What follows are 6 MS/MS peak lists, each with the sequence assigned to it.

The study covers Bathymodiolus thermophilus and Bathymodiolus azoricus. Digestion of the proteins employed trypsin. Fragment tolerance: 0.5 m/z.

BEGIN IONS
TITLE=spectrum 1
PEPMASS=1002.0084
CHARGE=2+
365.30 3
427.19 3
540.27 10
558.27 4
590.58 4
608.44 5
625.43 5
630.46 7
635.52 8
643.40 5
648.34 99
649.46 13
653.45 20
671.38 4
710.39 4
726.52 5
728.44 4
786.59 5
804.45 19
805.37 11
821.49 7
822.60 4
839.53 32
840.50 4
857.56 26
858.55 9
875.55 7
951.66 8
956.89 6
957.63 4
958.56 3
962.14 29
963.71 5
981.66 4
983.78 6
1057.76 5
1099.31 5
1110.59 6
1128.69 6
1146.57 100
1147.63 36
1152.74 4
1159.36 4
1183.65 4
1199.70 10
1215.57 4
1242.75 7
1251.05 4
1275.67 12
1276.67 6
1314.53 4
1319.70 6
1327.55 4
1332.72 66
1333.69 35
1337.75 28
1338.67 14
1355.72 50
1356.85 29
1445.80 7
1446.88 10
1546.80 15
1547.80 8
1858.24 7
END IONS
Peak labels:
- 365.30: y3+
- 648.34: y6+
- 804.45: y8+
- 875.55: y9+
- 1146.57: y12+
- 1275.67: y13+
- 1332.72: y14+
- 1445.80: y15+
- 1546.80: y16+
- 558.27: b7+
- 671.38: b8+
- 728.44: b9+
- 857.56: b10+
- 1199.70: b14+
- 1355.72: b16+
- 786.59: y8-H2O+
- 821.49: y17-H2O++
- 957.63: y21-H2O++
- 540.27: b7-H2O+
- 653.45: b8-H2O+
- 710.39: b9-H2O+
- 839.53: b10-H2O+
- 1110.59: b13-H2O+
- 1337.75: b16-H2O+
- 643.40: a8+
- 649.46: y6+ 13C
- 805.37: y8+ 13C
- 840.50: b10-H2O+ 13C
- 858.55: b10+ 13C
- 1147.63: y12+ 13C
- 1276.67: y13+ 13C
- 1333.69: y14+ 13C
- 1338.67: b16-H2O+ 13C
- 1356.85: b16+ 13C
- 1547.80: y16+ 13C
ID: AGSGALTLGEPSSAGVPADFAK (90%)
Chemical formula: C87H139N23O31
Explained intensity: 80%
Backbone bonds with an ion: 9 of 21
Measured neutral mass: 2002.002 Da

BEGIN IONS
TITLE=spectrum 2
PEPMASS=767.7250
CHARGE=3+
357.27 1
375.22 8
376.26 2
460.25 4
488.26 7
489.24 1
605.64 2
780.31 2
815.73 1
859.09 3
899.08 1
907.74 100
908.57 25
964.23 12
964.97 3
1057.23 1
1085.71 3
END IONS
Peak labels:
- 859.09: y15++
- 907.74: y16++
- 964.23: y17++
- 1085.71: y19++
- 375.22: b3+
- 488.26: b4+
- 460.25: a4+
- 489.24: b4+ 13C
ID: MGWLPSAPQFEENPLEVTKK (90%)
Chemical formula: C105H161N25O31S
Explained intensity: 79%
Backbone bonds with an ion: 4 of 19
Measured neutral mass: 2300.153 Da

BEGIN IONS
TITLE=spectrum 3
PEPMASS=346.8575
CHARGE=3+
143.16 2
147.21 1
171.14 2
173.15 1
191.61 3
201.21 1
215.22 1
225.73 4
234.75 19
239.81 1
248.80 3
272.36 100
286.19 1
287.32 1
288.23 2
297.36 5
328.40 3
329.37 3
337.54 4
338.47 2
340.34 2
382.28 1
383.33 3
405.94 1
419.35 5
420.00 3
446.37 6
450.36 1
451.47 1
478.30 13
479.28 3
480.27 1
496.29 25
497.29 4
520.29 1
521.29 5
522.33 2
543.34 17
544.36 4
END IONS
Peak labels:
- 446.37: y4+
- 543.34: y5+
- 272.36: y5++
- 383.33: b4+
- 496.29: b5+
- 248.80: b5++
- 297.36: b6++
- 478.30: b5-H2O+
- 479.28: b5-H2O+ 13C
- 497.29: b5+ 13C
- 544.36: y5+ 13C
ID: SHASIPGIEK (99%)
Chemical formula: C45H75N13O15
Explained intensity: 71%
Backbone bonds with an ion: 3 of 9
Measured neutral mass: 1037.551 Da

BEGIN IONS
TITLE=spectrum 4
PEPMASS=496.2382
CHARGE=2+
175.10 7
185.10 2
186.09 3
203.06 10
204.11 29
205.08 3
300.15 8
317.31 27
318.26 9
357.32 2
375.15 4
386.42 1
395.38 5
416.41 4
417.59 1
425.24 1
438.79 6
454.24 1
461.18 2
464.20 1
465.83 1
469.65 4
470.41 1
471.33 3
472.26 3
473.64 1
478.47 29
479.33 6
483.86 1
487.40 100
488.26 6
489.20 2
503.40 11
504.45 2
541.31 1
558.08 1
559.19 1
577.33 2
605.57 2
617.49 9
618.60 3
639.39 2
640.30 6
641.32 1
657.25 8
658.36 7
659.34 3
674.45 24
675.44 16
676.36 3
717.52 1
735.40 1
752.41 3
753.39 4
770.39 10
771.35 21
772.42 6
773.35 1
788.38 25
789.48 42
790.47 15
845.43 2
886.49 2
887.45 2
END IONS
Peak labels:
- 204.11: y2+
- 317.31: y3+
- 416.41: y4+
- 503.40: y5+
- 617.49: y6+
- 674.45: y7+
- 789.48: y8+
- 395.38: y8++
- 438.79: y9++
- 203.06: b2+
- 375.15: b4+
- 788.38: b8+
- 845.43: b9+
- 300.15: b3-H2O+
- 471.33: b5-H2O+
- 472.26: b5-NH3+
- 657.25: b7-H2O+
- 770.39: b8-H2O+
- 771.35: b8-NH3+
- 175.10: a2+
- 487.40: precursor-H2O++
- 417.59: y4+ 13C
- 504.45: y5+ 13C
- 618.60: y6+ 13C
- 790.47: y8+ 13C
ID: DSDGNSVIGK (99%)
Chemical formula: C39H66N12O18
Explained intensity: 73%
Backbone bonds with an ion: 9 of 9
Measured neutral mass: 990.462 Da

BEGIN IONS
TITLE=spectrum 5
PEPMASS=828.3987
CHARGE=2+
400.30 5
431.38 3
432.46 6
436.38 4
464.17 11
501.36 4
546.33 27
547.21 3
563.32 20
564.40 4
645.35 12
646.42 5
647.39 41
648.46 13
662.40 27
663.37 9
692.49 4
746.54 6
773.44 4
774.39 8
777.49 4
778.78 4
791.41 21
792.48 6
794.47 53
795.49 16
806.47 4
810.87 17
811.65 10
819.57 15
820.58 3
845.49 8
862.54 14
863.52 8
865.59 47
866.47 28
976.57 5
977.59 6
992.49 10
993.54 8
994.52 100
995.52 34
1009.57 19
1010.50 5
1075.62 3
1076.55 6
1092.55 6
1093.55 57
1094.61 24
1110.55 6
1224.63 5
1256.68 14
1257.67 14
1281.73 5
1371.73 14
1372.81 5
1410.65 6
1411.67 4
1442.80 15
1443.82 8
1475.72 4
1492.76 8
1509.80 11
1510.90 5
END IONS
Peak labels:
- 432.46: y4+
- 647.39: y6+
- 794.47: y7+
- 865.59: y8+
- 994.52: y9+
- 1093.55: y10+
- 1256.68: y11+
- 1371.73: y12+
- 1442.80: y13+
- 400.30: b4+
- 563.32: b5+
- 662.40: b6+
- 791.41: b7+
- 862.54: b8+
- 1009.57: b9+
- 1110.55: b10+
- 1224.63: b11+
- 1281.73: b12+
- 1410.65: b13+
- 1509.80: b14+
- 777.49: y7-NH3+
- 976.57: y9-H2O+
- 977.59: y9-NH3+
- 1075.62: y10-H2O+
- 1076.55: y10-NH3+
- 645.35: b6-NH3+
- 773.44: b7-H2O+
- 774.39: b7-NH3+
- 845.49: b8-NH3+
- 992.49: b9-NH3+
- 1092.55: b10-H2O+
- 1492.76: b14-NH3+
- 546.33: y5+ or b5-NH3+
- 819.57: precursor-H2O++
- 564.40: b5+ 13C
- 646.42: b6-NH3+ 13C
- 648.46: y6+ 13C
- 663.37: b6+ 13C
- 792.48: b7+ 13C
- 795.49: y7+ 13C
- 863.52: b8+ 13C
- 866.47: y8+ 13C
- 995.52: y9+ 13C
- 1010.50: b9+ 13C
- 1094.61: y10+ 13C
- 1257.67: y11+ 13C
- 1372.81: y12+ 13C
- 1411.67: b13+ 13C
- 1443.82: y13+ 13C
- 1510.90: b14+ 13C
ID: VNADYVEAFTNGEVK (99%)
Chemical formula: C73H110N18O26
Explained intensity: 90%
Backbone bonds with an ion: 13 of 14
Measured neutral mass: 1654.783 Da

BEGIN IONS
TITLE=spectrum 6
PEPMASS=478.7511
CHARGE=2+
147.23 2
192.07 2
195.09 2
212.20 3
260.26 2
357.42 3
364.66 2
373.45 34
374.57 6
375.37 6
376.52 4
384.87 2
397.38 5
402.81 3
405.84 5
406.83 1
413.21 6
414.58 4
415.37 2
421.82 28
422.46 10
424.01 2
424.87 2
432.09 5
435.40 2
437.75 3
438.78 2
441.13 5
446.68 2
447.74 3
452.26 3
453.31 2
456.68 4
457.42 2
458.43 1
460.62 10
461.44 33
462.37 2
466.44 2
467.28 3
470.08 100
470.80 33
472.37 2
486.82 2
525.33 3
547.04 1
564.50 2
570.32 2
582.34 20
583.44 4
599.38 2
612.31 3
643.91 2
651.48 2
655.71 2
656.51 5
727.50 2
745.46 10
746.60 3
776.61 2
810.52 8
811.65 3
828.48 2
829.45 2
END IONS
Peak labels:
- 147.23: y1+
- 397.38: y3+
- 525.33: y4+
- 582.34: y5+
- 745.46: y6+
- 373.45: y6++
- 421.82: y7++
- 212.20: b2+
- 375.37: b3+
- 810.52: b7+
- 195.09: b2-NH3+
- 470.08: precursor-H2O++
- 583.44: y5+ 13C
- 746.60: y6+ 13C
- 811.65: b7+ 13C
ID: NPYGQIHK (99%)
Chemical formula: C43H65N13O12
Explained intensity: 53%
Backbone bonds with an ion: 6 of 7
Measured neutral mass: 955.488 Da